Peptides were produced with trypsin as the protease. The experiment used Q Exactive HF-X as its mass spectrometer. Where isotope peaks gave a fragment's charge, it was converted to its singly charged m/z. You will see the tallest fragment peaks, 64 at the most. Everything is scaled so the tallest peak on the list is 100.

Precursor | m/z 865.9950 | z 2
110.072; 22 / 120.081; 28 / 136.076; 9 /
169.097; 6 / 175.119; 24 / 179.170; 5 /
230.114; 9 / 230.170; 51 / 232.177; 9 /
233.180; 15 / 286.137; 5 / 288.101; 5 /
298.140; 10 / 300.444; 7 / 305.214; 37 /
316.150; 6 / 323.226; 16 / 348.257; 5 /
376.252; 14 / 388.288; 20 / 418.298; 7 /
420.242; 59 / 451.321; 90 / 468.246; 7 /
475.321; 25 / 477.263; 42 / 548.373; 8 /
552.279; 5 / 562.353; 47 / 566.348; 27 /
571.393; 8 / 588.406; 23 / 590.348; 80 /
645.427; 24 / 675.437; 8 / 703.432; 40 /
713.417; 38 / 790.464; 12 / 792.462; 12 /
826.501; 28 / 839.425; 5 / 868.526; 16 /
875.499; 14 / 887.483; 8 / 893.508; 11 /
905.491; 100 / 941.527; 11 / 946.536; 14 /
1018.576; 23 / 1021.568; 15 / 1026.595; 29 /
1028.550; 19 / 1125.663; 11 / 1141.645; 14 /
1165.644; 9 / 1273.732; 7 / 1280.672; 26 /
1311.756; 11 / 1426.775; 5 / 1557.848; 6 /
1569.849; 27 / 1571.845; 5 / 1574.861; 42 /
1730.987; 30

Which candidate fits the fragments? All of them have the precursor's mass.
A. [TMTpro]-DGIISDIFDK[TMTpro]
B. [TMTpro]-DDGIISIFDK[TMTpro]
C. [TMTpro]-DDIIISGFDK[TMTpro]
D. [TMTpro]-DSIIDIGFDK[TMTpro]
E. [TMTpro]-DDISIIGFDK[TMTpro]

A
Ion types: b and y; matched: 17 for A, 10 for B, 8 for C, 8 for D and 8 for E.

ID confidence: high
Marked peaks: 451.321 y1, 566.348 y2, 713.417 y3, 826.501 y4, 941.527 y5, 1028.550 y6, 1141.645 y7, 1311.756 y9, 420.242 b1, 477.263 b2, 590.348 b3, 703.432 b4, 790.464 b5, 905.491 b6, 1018.576 b7, 1165.644 b8, 1280.672 b9, 887.483 b6-H2O, 562.353 a3, 675.437 a4, 1730.987 precursor, 298.140 internal-ISD-H2O, 316.150 internal-ISD, 120.081 imm. F, 305.214 whole tag